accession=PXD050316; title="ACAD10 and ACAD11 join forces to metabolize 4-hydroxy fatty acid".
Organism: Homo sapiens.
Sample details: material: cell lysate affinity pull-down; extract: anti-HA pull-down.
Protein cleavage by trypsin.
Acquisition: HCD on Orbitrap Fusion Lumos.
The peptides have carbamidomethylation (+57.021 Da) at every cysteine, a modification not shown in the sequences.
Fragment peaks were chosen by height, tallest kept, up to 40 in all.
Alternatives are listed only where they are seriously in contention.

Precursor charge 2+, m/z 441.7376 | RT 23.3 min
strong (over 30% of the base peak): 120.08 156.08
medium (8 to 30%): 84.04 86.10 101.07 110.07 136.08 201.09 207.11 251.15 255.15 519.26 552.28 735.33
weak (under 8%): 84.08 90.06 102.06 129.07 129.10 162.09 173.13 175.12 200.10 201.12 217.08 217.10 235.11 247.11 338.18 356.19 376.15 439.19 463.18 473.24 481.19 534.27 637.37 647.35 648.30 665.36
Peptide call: IHSVDLQA (high, 98%)
PTMs: none; Chemical formula: C38H63N11O13; Error: -0.0 ppm; Matched intensity: 37%; Bonds covered: 5 of 7; From protein: Acyl-CoA dehydrogenase family member 10 (ACAD10, Q6JQN1); Protein positions: 398-405; Protein's organism: Homo sapiens; Observed mass: 881.461 Da; Residues the ladder does not order: I1-H2, V4-D5
Matched peaks:
m/z 90.06: y1
m/z 251.15: b2
m/z 338.18: b3
m/z 552.28: b5
m/z 665.36: b6
m/z 200.10: y2-H2O
m/z 201.09: y2-NH3
m/z 534.27: b5-H2O
m/z 647.35: b6-H2O
m/z 637.37: a6
m/z 439.19: internal HSVD
m/z 84.04: immonium Q-NH3
m/z 86.10: immonium L/I
m/z 101.07: immonium Q
m/z 110.07: immonium H